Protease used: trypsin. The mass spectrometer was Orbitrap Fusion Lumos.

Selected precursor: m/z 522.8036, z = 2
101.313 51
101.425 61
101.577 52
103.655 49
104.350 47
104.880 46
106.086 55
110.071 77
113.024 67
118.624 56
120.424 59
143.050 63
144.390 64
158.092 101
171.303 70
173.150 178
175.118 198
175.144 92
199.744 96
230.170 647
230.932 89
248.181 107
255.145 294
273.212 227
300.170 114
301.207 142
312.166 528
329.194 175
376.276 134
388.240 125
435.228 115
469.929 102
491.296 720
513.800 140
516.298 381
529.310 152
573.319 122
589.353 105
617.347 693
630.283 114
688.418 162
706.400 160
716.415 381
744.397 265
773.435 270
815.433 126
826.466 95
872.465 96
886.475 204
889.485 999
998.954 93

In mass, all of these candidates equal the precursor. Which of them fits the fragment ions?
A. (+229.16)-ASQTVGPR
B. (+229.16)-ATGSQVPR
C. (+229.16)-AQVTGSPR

A fits best.

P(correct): 0.99
Peak identities:
| m/z | ion |
|---|---|
| 617.347 | b4 |
| 230.170 | whole tag |
| 312.166 | y3-17 |
| 516.298 | b3 |
| 716.415 | b5 |
| 255.145 | y2-17 |
| 773.435 | b6 |
| 744.397 | y7 |
| 273.212 | a1 |
| 175.118 | y1 |
| 329.194 | y3 |
| 688.418 | a5 |
| 529.310 | y5 |
| 301.207 | b1 |
| 513.800 | p-18(2+) |
| 388.240 | b2 |
| 589.353 | a4 |
| 158.092 | y1-17 |